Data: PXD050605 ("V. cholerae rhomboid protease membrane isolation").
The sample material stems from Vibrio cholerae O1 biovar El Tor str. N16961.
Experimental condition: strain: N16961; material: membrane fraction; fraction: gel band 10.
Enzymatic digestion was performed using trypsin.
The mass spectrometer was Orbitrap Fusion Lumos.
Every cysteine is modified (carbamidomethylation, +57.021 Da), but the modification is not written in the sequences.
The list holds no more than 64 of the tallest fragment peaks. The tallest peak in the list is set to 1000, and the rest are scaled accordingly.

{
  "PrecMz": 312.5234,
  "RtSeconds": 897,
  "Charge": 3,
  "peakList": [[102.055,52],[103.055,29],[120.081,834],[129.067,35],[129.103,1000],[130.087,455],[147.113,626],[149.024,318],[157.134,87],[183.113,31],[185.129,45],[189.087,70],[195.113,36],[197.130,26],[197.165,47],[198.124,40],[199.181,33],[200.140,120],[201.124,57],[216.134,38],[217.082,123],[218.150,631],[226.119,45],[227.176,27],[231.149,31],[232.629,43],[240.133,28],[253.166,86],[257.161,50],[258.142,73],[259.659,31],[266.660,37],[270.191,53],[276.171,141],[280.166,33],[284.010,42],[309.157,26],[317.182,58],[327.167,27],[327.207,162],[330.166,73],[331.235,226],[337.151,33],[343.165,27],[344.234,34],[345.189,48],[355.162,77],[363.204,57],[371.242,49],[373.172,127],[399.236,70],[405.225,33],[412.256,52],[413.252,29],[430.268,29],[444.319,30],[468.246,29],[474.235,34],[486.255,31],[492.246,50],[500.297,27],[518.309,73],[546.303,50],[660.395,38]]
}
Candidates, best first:
1) FKSELLAK [very high, 99%]
Calculated monoisotopic mass: 934.5488 Da
Precursor error: -0.4 ppm
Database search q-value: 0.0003
Protein: Small ribosomal subunit protein uS7 (rpsG, Q9KUZ8)
Location: 18-25
Protein's organism: Vibrio cholerae
Residues the ladder does not order: F1-K2
Fragment ions: 129.103: y1-H2O; 120.081: F immonium; 218.150: y2; 147.113: y1; 130.087: y1-NH3; 331.235: y3; 276.171: b2; 217.082: internal SE; 200.140: y2-H2O; 157.134: internal LA-CO; 330.166: internal SEL; 189.087: internal SE-CO; 201.124: y2-NH3; 363.204: b3; 102.055: E immonium; 492.246: b4; 185.129: internal LA; 198.124: internal KS-H2O; 660.395: y6; 216.134: internal KS; 474.235: b4-H2O; 199.181: internal LL-CO; 444.319: y4; 227.176: internal LL